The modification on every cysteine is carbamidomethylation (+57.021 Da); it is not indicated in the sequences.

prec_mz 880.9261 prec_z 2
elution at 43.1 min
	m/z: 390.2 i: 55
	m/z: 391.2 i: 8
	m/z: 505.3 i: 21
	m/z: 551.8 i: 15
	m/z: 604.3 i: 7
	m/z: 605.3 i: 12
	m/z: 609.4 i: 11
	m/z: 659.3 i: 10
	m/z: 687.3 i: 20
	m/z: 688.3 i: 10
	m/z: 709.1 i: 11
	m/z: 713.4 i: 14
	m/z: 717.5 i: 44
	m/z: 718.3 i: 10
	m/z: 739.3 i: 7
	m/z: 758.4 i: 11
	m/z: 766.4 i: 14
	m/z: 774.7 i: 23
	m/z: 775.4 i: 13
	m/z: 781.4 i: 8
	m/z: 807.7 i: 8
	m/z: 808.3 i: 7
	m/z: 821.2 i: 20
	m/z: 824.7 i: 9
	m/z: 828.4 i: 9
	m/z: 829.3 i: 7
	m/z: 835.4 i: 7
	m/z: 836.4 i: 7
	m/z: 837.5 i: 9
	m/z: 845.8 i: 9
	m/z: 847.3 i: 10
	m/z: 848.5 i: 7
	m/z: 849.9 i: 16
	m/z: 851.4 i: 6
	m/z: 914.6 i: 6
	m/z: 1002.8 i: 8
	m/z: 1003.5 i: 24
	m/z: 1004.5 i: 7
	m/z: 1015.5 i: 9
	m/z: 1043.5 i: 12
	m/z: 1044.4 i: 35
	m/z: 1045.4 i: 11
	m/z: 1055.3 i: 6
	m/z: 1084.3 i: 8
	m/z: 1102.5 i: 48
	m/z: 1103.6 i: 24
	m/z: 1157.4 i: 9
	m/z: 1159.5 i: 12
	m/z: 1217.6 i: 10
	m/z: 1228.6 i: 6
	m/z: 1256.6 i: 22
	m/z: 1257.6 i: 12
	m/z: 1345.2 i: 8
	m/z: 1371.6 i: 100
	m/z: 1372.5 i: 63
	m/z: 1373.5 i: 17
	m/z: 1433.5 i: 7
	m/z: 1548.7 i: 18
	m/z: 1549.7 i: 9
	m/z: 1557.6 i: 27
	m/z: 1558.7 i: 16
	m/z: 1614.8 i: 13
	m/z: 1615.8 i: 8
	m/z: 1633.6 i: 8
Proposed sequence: IVDTDDVRENVDWGK, probability 99%
Modifications: none; Formula: C75H117N21O28; Error: -0.0 ppm; Intensity explained: 63%; Backbone bonds with an ion: 12 of 14; Precursor neutral mass: 1759.838 Da
Identified fragments:
y3	390.2
y3 M+1	391.2
y4	505.3
y9++	551.8
y5	604.3
y10++	609.4
b6	659.3
y12++	717.5
b7	758.4
y7	847.3
b8	914.6
y8	1003.5
y8 M+1	1004.5
a9	1015.5
b9	1043.5
y9	1102.5
y9 M+1	1103.6
b10	1157.4
y10	1217.6
a11	1228.6
b11	1256.6
b11 M+1	1257.6
b12	1371.6
b12 M+1	1372.5
y12	1433.5
y13	1548.7
y13 M+1	1549.7
b13	1557.6
b13 M+1	1558.7
b14	1614.8
b14 M+1	1615.8

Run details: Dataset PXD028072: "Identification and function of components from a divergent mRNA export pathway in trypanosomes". The material is from Trypanosoma cruzi Dm28c. The study looks for protein interactors of the mRNA export factors TcSub2 and TceIF4AIII in Trypanosoma cruzi, to find new parts of the trypanosome mRNA maturation and export machinery. Each bait purification is paired with a wild-type control purification. Conditions of this sample: strain: Dm28c; treatment: pull-down bait TcSub2. Peptides were produced with trypsin as the protease. The spectra were recorded on LTQ Orbitrap XL ETD. Expect fragment mass errors of up to 0.5 m/z.